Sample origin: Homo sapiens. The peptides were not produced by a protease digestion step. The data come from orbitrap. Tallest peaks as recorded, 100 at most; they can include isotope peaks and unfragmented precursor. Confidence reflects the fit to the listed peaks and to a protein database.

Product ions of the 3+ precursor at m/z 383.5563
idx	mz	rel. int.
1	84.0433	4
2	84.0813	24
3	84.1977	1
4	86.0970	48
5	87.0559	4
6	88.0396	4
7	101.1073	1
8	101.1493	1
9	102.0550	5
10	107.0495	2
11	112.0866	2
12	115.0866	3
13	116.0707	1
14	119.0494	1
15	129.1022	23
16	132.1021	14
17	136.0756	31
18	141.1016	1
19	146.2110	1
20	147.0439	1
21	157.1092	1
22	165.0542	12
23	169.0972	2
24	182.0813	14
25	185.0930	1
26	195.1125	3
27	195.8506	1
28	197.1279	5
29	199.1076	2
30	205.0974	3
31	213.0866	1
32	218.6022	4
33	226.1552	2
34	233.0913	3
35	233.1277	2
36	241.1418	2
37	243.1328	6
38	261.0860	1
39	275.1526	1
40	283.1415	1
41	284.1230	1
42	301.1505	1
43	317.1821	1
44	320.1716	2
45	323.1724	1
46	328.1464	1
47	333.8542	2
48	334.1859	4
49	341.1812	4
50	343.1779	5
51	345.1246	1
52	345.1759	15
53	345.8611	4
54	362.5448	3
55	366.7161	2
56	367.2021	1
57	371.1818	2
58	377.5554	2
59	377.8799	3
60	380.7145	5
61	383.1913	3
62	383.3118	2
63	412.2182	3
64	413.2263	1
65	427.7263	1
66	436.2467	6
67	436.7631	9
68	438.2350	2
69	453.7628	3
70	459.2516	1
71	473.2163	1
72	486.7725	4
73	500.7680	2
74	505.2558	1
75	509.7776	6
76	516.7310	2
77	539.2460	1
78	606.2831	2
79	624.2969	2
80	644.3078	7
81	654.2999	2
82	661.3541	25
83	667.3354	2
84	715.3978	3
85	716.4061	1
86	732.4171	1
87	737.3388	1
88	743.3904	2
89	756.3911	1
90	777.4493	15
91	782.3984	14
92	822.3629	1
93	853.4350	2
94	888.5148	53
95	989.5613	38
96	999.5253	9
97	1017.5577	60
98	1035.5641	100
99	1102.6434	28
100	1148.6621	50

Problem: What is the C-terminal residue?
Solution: It is leucine or isoleucine (L/I).

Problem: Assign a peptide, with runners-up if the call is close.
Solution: RYANRVKEL
Chance of being right: 0.99

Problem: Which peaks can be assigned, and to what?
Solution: 84.0433 = immonium E-H2O; 84.0813 = immonium K-NH3; 86.0970 = immonium L/I; 87.0559 = immonium N; 101.1073 = immonium K; 102.0550 = immonium E; 112.0866 = immonium R-NH3; 132.1021 = y1; 136.0756 = immonium Y; 243.1328 = y2-H2O; 320.1716 = b2; 377.5554 = prec-H2O^3+; 377.8799 = prec-NH3^3+; 380.7145 = b6^2+; 436.2467 = b7-NH3^2+; 500.7680 = b8-NH3^2+; 505.2558 = b4; 661.3541 = b5; 743.3904 = b6-NH3; 888.5148 = b7; 989.5613 = a8; 1017.5577 = b8

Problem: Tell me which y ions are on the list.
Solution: y1.